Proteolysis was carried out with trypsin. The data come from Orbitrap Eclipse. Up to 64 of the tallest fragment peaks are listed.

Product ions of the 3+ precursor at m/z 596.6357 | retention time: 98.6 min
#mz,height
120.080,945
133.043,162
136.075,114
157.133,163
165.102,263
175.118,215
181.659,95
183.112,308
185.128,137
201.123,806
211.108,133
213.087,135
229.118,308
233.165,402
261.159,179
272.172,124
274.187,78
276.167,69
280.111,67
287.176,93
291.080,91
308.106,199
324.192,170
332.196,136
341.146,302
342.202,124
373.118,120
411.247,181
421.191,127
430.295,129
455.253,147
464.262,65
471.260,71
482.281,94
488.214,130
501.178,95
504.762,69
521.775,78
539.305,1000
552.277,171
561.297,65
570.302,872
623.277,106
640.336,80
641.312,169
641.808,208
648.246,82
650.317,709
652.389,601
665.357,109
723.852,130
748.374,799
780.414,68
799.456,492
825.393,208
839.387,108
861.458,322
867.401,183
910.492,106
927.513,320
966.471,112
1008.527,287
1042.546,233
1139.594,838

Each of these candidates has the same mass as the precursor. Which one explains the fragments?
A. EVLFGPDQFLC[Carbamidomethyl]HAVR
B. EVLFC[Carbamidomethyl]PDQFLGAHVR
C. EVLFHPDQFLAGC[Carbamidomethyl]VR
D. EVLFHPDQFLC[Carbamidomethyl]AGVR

Answer: B
The matched b and y ions number 7 for A, 17 for B, 7 for C and 7 for D.

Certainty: 99%
Fragment ions: {"539.305": "y5", "120.080": "F immonium", "570.302": "y10 2+", "1139.594": "y10", "201.123": "a2", "650.317": "y11 2+", "652.389": "y6", "799.456": "y7", "233.165": "internal LF-CO", "927.513": "y8", "229.118": "b2", "341.146": "internal PDQ", "1042.546": "y9", "175.118": "y1", "641.808": "y11-NH3 2+", "308.106": "internal FC[Carbamidomethyl]", "411.247": "y3", "261.159": "internal LF", "324.192": "b3-H2O", "641.312": "y11-H2O 2+", "133.043": "C(cam) immonium", "213.087": "internal PD", "211.108": "b2-H2O", "723.852": "y12 2+", "488.214": "internal PDQF", "421.191": "internal LFC[Carbamidomethyl]", "342.202": "b3", "373.118": "internal C[Carbamidomethyl]PD", "910.492": "y8-NH3", "501.178": "internal C[Carbamidomethyl]PDQ", "482.281": "y4", "274.187": "y2", "521.775": "y9 2+", "471.260": "b4-H2O", "280.111": "internal FC[Carbamidomethyl]-CO", "561.297": "y10-H2O 2+", "464.262": "y8 2+"}
Probable second peptide in the scan: TRYDSPFVC[Carbamidomethyl]IFETR/3 at m/z 597.62, with y2 276.167, y4 552.277, b5 623.277, y5 665.357, y6 825.393, b7 867.401, b8 966.471